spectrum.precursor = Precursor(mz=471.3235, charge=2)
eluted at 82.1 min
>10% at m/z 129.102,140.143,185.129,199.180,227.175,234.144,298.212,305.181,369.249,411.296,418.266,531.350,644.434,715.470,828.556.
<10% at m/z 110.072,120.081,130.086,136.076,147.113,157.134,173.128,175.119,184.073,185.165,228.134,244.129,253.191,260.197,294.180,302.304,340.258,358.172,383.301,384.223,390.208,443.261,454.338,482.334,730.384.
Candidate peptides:
* IIALILASK (confidence 99%)
PTMs: none; Chemical formula: C45H84N10O11; Calculated monoisotopic mass: 940.6321 Da; Precursor error: +0.4 ppm; Explained intensity: 77%; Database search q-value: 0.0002; From protein: Transcription initiation factor TFIID, subunit TAF9 (Also component of histone acetyltransferase SAGA) (A0A0F7SL45); Residues: 48-56; Species: Phaffia rhodozyma; Precursor neutral mass: 940.632 Da
Annotation: a2 = 199.18, y7 = 715.47, b2 = 227.18, b3 = 298.21, y4 = 418.27, y3 = 305.18, y6 = 644.43, y5 = 531.35, y8 = 828.56, b4 = 411.30, y1-H2O = 129.10, int IA = 185.13, y2 = 234.14, y1 = 147.11, int IA-CO = 157.13, y1-NH3 = 130.09, a4 = 383.30, int LIL = 340.26

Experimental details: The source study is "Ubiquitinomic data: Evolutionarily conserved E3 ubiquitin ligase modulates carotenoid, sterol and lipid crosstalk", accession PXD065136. This sample is of Phaffia rhodozyma origin. The sample: strain: CBS 6938; genotype: wild type; material: cells; time: 12 h culture; extract: K-ε-GG ubiquitin remnant peptide enrichment. Digestion: trypsin. Fragmentation: HCD; instrument: Q Exactive HF-X.